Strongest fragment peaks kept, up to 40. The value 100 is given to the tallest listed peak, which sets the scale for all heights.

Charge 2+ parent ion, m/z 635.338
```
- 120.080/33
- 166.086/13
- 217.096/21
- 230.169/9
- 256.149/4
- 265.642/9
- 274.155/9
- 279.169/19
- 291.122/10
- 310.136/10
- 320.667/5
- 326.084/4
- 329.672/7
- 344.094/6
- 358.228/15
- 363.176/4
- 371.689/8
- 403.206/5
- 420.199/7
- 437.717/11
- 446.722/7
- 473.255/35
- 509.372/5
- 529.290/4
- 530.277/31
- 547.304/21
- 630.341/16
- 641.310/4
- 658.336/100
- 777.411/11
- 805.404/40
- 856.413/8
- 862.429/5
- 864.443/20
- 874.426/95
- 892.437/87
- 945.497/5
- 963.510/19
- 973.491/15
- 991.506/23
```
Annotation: 166.086: y1 +F; 279.169: y2 +L; 358.228: b1 +(+229.16)-Q; 473.255: b2 +D; 530.277: b3 +G; 658.336: b4 +Q; 805.404: b5 +F; 892.437: b6 +S; 991.506: b7 +V; 641.310: b4-NH3; 874.426: b6-H2O; 973.491: b7-H2O; 630.341: a4; 777.411: a5; 864.443: a6; 963.510: a7; 120.080: imm(F); 230.169: intact tag
Interpretation: (+229.16)-QDGQFSVLF
Est. probability: 0.99
Bond coverage: 8 of 8
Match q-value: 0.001
Protein: Alpha-2-HS-glycoprotein (AHSG, P12763)
Residues: 121-129
Measured neutral mass: 1268.661 Da
Termini: one end was not made by the enzyme
Residues whose order the peaks leave open: none

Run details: Sample source (organism): Canis lupus familiaris. Sample conditions: strain: MDCK-II. The sample was digested using trypsin. Source instrument: Orbitrap Fusion Lumos.